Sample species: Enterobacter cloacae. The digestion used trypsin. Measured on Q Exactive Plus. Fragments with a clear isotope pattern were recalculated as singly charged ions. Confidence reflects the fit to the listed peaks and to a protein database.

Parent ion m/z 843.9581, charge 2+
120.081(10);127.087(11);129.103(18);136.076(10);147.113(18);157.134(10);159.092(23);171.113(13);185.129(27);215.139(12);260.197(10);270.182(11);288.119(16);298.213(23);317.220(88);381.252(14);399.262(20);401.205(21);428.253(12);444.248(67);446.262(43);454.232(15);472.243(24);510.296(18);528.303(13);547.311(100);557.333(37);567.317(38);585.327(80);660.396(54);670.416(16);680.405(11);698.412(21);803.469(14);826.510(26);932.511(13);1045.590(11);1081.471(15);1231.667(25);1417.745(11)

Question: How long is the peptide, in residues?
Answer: Its length is 15 residues.

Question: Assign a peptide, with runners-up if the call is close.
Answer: GLVWGELEFVLPAEK
ID confidence: 0.99

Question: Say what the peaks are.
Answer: [(444.248, "y4"), (557.333, "y5"), (1231.667, "y11"), (159.092, "immonium W"), (129.103, "y1-H2O"), (147.113, "y1"), (381.252, "int VLPA"), (803.469, "y7"), (171.113, "b2"), (932.511, "y8"), (1417.745, "y12"), (1045.590, "y9"), (270.182, "b3"), (120.081, "immonium F")]

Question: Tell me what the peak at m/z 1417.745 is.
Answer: The peak at m/z 1417.745 is assigned to y12, which represents the last 12 residues (WGELEFVLPAEK), charge 1+.

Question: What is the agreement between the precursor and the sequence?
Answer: The expected m/z is 843.9587, making the error -0.7 ppm.

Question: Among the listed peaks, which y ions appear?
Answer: y1, y4, y5, y7, y8, y9, y11 and y12.